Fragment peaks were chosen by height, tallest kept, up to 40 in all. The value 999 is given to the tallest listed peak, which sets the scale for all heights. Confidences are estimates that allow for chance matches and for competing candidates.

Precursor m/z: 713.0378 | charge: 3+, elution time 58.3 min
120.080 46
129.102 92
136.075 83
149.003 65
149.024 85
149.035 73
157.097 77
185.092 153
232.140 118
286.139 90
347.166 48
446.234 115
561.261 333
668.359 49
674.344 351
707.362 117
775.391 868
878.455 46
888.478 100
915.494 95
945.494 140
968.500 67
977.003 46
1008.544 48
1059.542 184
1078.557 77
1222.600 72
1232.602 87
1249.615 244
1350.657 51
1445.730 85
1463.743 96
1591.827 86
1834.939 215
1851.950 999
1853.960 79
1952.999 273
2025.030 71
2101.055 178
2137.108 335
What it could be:
* SPTPYKIQYNGLTLDVDGR [99%]
Chemical formula: C95H149N25O31
Theoretical neutral mass: 2136.0851 Da
Mass error: +3.0 ppm
Explained intensity: 79%
Bonds covered: 15 of 18
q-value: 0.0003
From protein: protein-tyrosine-phosphatase (PTPRS, E1BIU8)
Protein positions: 1104-1122
Protein's organism: Bos taurus
Precursor neutral mass: 2136.092 Da
Explained peaks:
1851.95  y16
775.39  y7
674.34  b6
561.26  y5
1953.00  y17
1249.62  b11
1834.94  y16-NH3
1059.54  y10
185.09  b2
945.49  y9
232.14  y2
707.36  p-NH3+++
446.23  y4
888.48  y8
1463.74  b13
915.49  b8
286.14  b3
1591.83  y14
1445.73  b13-H2O
136.08  imm. Y
1078.56  b9
157.10  a2
1222.60  y11
1350.66  y12
347.17  y3
977.00  y17++

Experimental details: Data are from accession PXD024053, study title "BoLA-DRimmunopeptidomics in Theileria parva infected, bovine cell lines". Organism of origin: Bos taurus. No enzymatic digestion preceded the measurement of these peptides.